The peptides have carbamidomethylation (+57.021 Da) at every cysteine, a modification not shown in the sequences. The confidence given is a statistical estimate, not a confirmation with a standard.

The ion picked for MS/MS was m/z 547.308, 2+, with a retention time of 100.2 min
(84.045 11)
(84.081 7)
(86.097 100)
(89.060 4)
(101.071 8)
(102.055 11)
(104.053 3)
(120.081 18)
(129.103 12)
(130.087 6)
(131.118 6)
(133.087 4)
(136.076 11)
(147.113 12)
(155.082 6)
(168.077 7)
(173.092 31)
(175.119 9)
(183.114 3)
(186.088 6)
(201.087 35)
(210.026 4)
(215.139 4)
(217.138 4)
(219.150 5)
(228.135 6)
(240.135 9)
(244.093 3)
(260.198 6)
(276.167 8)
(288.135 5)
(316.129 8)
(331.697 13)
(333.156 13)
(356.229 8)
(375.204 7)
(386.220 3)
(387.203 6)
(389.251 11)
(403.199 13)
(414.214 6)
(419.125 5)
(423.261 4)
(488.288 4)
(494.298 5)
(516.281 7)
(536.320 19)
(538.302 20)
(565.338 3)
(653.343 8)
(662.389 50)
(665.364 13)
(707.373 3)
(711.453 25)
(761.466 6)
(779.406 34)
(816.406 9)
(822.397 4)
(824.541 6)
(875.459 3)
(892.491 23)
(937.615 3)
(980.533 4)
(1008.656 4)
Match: QGFVPAAYIK - 99%
Mods: none
Molecular formula: C53H80N12O13
Share of listed intensity explained: 52%
Bond coverage: 8 of 9
Source protein: Spectrin alpha chain (alpha-Spec, P13395)
Protein positions: 1016-1025
Organism: Drosophila melanogaster
Measured neutral mass: 1092.601 Da
Ion assignments: 84.05 immonium Q-NH3 | 84.08 immonium K-NH3 | 86.10 immonium L/I | 101.07 a1 | 120.08 immonium F | 129.10 y1-H2O | 130.09 y1-NH3 | 136.08 immonium Y | 147.11 y1 | 168.08 b2-H2O | 186.09 b2 | 240.14 int. PAA | 260.20 y2 | 316.13 b3-NH3 | 331.70 y6++ | 333.16 b3 | 403.20 int. PAAY | 414.21 b4-H2O | 423.26 y3 | 494.30 y4 | 516.28 int. PAAYI | 538.30 precursor-H2O++ | 565.34 y5 | 653.34 b7-H2O | 662.39 y6 | 816.41 b8-H2O
Probable second peptide in the scan: AELNEFLTR, charge 2, m/z 546.79; its peaks: 175.12 y1 | 201.09 b2 | 276.17 y2 | 389.25 y3 | 536.32 y4 | 665.36 y5 | 779.41 y6 | 892.49 y7

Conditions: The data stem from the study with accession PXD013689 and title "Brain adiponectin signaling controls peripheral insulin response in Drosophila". Organism of origin: Drosophila melanogaster. Recorded for this sample: material: whole larvae lysate; extract: anti-Myc immunoprecipitation. Protein cleavage by trypsin. Instrument = Q Exactive.